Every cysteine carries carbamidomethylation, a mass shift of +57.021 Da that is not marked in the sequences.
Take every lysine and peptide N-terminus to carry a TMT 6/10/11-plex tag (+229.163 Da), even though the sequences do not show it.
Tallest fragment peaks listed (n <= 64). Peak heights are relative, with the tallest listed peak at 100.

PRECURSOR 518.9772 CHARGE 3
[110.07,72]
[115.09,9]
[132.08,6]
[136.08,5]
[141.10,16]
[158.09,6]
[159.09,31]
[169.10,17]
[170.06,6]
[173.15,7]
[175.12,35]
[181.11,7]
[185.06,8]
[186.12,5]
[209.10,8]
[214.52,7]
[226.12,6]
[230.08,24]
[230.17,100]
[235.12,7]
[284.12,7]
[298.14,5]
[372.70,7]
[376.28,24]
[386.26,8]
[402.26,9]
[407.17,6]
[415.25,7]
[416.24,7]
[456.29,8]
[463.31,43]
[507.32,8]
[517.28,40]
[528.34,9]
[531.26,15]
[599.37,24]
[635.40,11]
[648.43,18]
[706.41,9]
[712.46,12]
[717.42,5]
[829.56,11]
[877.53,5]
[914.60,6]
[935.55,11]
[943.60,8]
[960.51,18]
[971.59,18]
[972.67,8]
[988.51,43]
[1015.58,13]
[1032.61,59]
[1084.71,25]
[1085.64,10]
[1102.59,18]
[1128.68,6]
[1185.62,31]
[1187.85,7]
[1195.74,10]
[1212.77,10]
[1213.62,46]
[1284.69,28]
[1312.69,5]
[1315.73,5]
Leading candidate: NALALHAQMK
How sure: near certain
Modified residues: only the fixed ones
Error: -1.3 ppm
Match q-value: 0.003
From protein: KAT8 regulatory NSL complex subunit 2 (KANSL2, Q9H9L4)
Residues: 95-104
Organism: Homo sapiens
Residues whose order the peaks leave open: N1-A2, A7-Q8
Peak identities:
imm H	110.07
intact tag	230.17
y1+	376.28
b2+	415.25
y2+	507.32
b3+	528.34
b4+	599.37
y4+	706.41
b5+	712.46

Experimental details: The sample is from Homo sapiens. Conditions of this sample: strain: iPSC line with NKX2-1 GFP and SFTPC tdTomato reporters; material: iPSC-derived alveolar epithelial type 2 cells; genotype: doxycycline-inducible KRAS G12D in AAVS1; extract: whole proteome; tmt mix: doxycycline vs vehicle. Protease used: trypsin. The experiment used Q Exactive HF-X as its mass spectrometer. The peak lists were processed by MaxQuant, which moves fragments of known charge to their 1+ m/z.